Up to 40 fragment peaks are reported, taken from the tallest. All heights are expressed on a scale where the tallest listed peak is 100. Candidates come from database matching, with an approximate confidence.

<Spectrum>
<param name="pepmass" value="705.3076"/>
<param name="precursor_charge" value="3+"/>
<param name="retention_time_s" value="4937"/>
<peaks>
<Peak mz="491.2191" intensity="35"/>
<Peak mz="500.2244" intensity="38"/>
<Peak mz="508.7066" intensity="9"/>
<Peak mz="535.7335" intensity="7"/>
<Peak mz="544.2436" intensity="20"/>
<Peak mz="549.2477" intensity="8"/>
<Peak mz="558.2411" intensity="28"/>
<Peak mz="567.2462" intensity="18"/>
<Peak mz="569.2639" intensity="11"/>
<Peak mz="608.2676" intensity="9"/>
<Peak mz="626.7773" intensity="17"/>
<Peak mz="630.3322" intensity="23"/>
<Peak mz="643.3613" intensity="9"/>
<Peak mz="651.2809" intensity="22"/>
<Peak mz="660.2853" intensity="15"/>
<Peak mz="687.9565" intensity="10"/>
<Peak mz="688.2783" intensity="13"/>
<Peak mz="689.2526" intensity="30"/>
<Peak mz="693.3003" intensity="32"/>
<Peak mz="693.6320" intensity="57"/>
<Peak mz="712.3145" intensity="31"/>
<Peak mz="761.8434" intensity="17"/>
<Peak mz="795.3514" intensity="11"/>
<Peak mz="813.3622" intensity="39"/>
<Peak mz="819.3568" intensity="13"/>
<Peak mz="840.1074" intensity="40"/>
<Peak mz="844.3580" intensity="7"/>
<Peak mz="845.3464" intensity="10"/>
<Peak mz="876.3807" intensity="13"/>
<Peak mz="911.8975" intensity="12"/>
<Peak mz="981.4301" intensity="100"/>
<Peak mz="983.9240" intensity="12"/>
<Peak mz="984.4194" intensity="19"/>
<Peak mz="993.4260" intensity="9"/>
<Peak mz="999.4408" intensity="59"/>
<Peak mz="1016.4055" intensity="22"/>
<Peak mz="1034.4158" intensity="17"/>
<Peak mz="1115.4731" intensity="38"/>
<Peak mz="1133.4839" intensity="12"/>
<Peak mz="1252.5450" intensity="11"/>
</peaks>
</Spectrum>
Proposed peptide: unidentified
Neutral mass: 2112.901 Da

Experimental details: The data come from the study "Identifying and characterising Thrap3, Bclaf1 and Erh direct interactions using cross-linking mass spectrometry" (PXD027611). The sample material stems from Mus musculus. The sample: strain: mouse embryonic stem cells; material: nuclear extract; treatment: DSSO cross-linking; extract: anti-ARID1A immunoprecipitation, high-pH reversed-phase fractionated. Protein cleavage by trypsin. Run on Orbitrap Fusion Lumos, fragmented with CID.